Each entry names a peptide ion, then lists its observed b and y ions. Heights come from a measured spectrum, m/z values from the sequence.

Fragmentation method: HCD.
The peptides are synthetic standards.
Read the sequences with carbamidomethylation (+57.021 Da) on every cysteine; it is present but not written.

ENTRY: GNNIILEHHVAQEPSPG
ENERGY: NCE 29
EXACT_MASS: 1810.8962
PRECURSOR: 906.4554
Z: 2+
Mass	abundance	annotation
172.072	9	b2
173.092	100	y2
260.124	17	y3
286.115	29	b3
357.177	47	y4
399.199	23	b4
486.219	7	y5
512.283	7	b5
514.767	1	b9^2
564.301	3	b10^2
599.820	4	b11^2
625.367	3	b6
663.849	14	b12^2
685.315	4	y7
728.371	35	b13^2
754.409	3	b7
776.897	12	b14^2
820.413	17	b15^2
820.923	10	y15^2
891.468	9	b8
921.442	4	y9
1028.527	16	b9
1058.501	11	y10
1127.596	24	b10
1187.544	7	y11
1198.633	17	b11
1300.628	15	y12
1326.691	20	b12
1413.712	14	y13
1455.734	47	b13
1639.819	5	b15
1640.839	2	y15
//

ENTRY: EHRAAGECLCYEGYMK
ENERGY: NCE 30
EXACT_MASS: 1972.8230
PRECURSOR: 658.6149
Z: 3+
Mass	abundance	annotation
147.113	43	y1
278.153	11	y2
456.193	34	b8^2
498.238	35	y4
512.735	22	b9^2
565.284	7	b5
592.750	11	b10^2
627.281	28	y5
751.348	37	b7
790.344	61	y6
911.379	33	b8
950.375	100	y7
1024.463	12	b9
1063.459	20	y8
//

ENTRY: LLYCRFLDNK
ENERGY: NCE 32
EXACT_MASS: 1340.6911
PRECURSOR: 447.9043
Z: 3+
Mass	abundance	annotation
147.113	28	y1
227.175	20	b2
245.137	3	y4^2
261.156	100	y2
376.183	13	y3
396.722	1	y6^2
427.223	2	b6^2
476.737	15	y7^2
489.267	4	y4
558.269	92	y8^2
598.300	1	b9^2
614.811	37	y9^2
636.335	3	y5
706.370	1	b5
792.436	4	y6
853.439	5	b6
952.467	9	y7
1115.530	3	y8
//

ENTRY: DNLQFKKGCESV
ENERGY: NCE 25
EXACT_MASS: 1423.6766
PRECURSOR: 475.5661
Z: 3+
Mass	abundance	annotation
118.086	100	y1
205.118	21	y2
230.077	45	b2
343.161	19	b3
471.220	3	b4
477.739	11	y8^2
541.769	17	y9^2
598.311	97	y10^2
610.790	15	b10^2
654.306	37	b11^2
655.332	24	y11^2
//